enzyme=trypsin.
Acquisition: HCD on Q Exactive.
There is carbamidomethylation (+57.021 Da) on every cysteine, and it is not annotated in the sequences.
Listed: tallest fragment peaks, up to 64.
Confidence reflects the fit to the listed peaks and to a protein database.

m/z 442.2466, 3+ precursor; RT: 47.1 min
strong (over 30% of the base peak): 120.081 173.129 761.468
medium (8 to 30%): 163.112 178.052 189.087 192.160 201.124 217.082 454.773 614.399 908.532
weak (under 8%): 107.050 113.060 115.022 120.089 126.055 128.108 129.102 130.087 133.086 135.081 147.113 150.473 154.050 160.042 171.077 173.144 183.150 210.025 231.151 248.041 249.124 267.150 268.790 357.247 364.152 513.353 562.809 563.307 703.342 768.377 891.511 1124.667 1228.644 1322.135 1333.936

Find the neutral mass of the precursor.
1323.718 Da, which is the difference m/z − 1.00728 multiplied by 3.

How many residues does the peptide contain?
Peptide length = 11 residues.

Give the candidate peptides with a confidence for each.
* SLSEFFTRPLK, firm

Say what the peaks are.
y1 +K (147.113); y3 +PL (357.247); y4 +R (513.353); y5 +T (614.399); y6 +F (761.468); y7 +F (908.532); y7++ (454.773); y9++ +SE (562.809); b2 +SL (201.124); y1-H2O (129.102); y1-NH3 (130.087); y7-NH3 (891.511); a2 (173.129); internal-SE-CO (189.087); internal-SE (217.082); internal-FT (249.124); internal-SEF (364.152); imm F (120.081); y9++ iso1 (563.307)

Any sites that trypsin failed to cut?
It has none.

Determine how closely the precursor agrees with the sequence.
Expected m/z 442.2468; deviation -0.5 ppm.